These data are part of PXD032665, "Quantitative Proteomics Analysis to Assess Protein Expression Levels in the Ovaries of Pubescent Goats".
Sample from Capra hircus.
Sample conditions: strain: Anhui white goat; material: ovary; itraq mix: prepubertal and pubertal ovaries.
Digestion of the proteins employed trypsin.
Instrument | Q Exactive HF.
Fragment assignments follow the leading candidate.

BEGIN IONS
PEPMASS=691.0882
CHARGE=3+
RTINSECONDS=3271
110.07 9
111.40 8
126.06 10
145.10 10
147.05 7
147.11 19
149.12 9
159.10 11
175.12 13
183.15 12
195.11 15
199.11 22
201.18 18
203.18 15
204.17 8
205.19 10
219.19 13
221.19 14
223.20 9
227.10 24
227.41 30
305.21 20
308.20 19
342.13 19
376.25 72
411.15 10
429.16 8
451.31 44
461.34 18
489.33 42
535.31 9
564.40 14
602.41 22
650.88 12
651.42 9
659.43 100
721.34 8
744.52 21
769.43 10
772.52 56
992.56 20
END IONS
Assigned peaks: internal PP at 195.11; internal PE at 227.10; whole tag at 305.21; internal LPP at 308.20; internal PED at 342.13; b1 at 376.25; internal PEDS at 429.16; y1 at 451.31; a2 at 461.34; b2 at 489.33; y2 at 564.40; b3 at 602.41; y3 at 651.42; b4 at 659.43; a5 at 744.52; b5 at 772.52; y6 at 992.56
Peptide matches: {"[+304.2054]-AILGLPPLPEDSIK[+304.2054]": "confident"}
Modifications: an iTRAQ 8-plex tag on the N-terminus and an iTRAQ 8-plex tag on K14
Elemental formula: C82[13C]14H163N21[15N]2O26
Explained intensity: 64%
Precursor neutral mass: 2070.243 Da